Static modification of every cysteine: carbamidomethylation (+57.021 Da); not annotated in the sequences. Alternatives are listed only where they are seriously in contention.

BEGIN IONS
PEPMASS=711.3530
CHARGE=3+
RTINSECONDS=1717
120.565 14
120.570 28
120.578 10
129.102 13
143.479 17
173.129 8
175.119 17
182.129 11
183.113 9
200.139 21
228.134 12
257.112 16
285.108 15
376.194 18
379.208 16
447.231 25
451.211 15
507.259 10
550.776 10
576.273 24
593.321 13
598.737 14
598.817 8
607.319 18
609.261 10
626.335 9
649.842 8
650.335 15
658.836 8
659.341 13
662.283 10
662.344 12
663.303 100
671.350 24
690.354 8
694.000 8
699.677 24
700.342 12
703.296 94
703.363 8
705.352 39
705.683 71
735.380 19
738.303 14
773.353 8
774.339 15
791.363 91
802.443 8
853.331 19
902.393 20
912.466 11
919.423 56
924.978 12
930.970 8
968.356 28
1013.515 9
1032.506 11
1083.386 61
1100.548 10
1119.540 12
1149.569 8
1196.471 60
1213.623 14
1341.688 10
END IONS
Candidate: (+26.02)-EEKEKELTSLQQSEASNR
Chance of being right: 80%
Precursor neutral mass: 2131.037 Da
Labelled peaks:
  175.12 y1
  376.19 y3
  447.23 y4
  576.27 y5
  663.30 y6
  791.36 y7
  919.42 y8
  1032.51 y9
  1119.54 y10
  285.11 b2
  912.47 b7
  1013.52 b8
  507.26 b8²⁺
  1100.55 b9
  550.78 b9²⁺
  1213.62 b10
  607.32 b10²⁺
  1341.69 b11
  671.35 b11²⁺
  735.38 b12²⁺
  773.35 y7-H2O
  774.34 y7-NH3
  902.39 y8-NH3
  451.21 y8-H2O²⁺
  662.34 b11-H2O²⁺
  257.11 a2
  705.35 precursor-H2O³⁺
  705.68 precursor-NH3³⁺

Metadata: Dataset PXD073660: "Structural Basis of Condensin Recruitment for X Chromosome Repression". The sample was sourced from Caenorhabditis elegans. The sample: treatment: BS3 cross-linking; dose: 0.5 mM BS3; extract: in-gel trypsin digest of cross-linked bands. Protease used: trypsin. The peptides were measured on Orbitrap Ascend.